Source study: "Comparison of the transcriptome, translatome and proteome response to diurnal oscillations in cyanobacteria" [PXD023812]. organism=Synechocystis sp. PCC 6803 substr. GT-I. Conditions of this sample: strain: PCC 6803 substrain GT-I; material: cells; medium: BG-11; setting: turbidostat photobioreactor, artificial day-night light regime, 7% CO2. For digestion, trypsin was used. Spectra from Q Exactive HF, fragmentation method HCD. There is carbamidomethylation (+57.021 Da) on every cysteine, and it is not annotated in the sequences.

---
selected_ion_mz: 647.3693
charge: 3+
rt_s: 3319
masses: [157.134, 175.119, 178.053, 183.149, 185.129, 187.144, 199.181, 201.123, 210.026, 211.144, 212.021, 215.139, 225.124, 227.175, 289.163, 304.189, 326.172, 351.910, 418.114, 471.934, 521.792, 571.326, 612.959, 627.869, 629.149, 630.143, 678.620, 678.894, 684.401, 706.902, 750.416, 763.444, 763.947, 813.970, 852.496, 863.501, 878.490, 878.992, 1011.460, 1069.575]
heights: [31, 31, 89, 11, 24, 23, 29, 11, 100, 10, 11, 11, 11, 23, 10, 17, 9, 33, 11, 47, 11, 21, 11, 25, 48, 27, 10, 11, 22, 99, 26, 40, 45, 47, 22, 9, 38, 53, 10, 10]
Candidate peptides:
1. LAETLGTLVGQLAGGRIDR, 90%
Precursor error: +0.5 ppm
Backbone bonds with an ion: 8 of 18
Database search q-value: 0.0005
Species: Synechocystis sp.
Neutral mass: 1939.086 Da
Peak annotations: y1 +R at 175.119; y10 2+ at 521.792; y11 2+ +V at 571.326; y12 2+ +L at 627.869; y14 2+ +GT at 706.902; y15 2+ +L at 763.444; y16 2+ +T at 813.970; y17 2+ +E at 878.490; b2 +LA at 185.129; a2 at 157.134; y15 2+ iso1 at 763.947; y17 2+ iso1 at 878.992